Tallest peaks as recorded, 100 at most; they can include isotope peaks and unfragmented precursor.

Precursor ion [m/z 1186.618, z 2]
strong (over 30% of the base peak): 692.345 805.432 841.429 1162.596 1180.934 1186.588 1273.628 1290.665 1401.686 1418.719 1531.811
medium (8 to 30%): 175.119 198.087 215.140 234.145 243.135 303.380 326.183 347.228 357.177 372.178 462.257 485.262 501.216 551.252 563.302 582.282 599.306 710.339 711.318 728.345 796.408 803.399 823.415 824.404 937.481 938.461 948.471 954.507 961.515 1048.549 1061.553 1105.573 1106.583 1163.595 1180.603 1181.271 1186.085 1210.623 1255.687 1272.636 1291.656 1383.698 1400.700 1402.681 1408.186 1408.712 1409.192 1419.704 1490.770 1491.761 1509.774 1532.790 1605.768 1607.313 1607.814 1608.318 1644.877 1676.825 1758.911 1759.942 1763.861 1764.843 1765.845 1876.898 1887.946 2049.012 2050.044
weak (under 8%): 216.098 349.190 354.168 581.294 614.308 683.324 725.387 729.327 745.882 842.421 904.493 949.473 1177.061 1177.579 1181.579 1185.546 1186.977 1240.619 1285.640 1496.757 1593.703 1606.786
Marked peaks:
* 234.145 = y2 +SK
* 347.228 = y3 +L
* 462.257 = y4 +D
* 563.302 = y5 +T
* 692.345 = y6 +E
* 805.432 = y7 +I
* 904.493 = y8 +V
* 961.515 = y9 +G
* 1048.549 = y10 +S
* 1105.573 = y11 +G
* 1162.596 = y12 +G
* 1290.665 = y13 +Q
* 1418.719 = y14 +Q
* 1531.811 = y15 +L
* 1644.877 = y16 +L
* 1758.911 = y17 +N
* 1887.946 = y18 +E
* 243.135 = b2 +IE
* 372.178 = b3 +E
* 485.262 = b4 +L
* 614.308 = b5 +E
* 728.345 = b6 +N
* 841.429 = b7 +L
* 954.507 = b8 +L
* 1210.623 = b10 +QQ
* 1272.636 = y13-18
* 1273.628 = y13-17
* 1400.700 = y14-18
* 1401.686 = y14-17
* 354.168 = b3-18
* 710.339 = b6-18
* 711.318 = b6-17
* 823.415 = b7-18
* 824.404 = b7-17
* 937.481 = b8-17
* 215.140 = a2
* 357.177 = LEN internal
* 501.216 = EELE internal
* 1106.583 = y11 13C
* 1163.595 = y12 13C
* 1402.681 = y14-17 13C
Assignment: IEELENLLQQGGSGVIETDLSK (confidence 0.99)
Elemental formula: C101H170N26O39 | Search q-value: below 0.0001 | Observed mass: 2371.221 Da | Residues the ladder does not order: I1-E2, S21-K22

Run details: The sample originates from Homo sapiens. The enzyme used for digestion was trypsin. How were the spectra acquired? On Q Exactive HF, using HCD.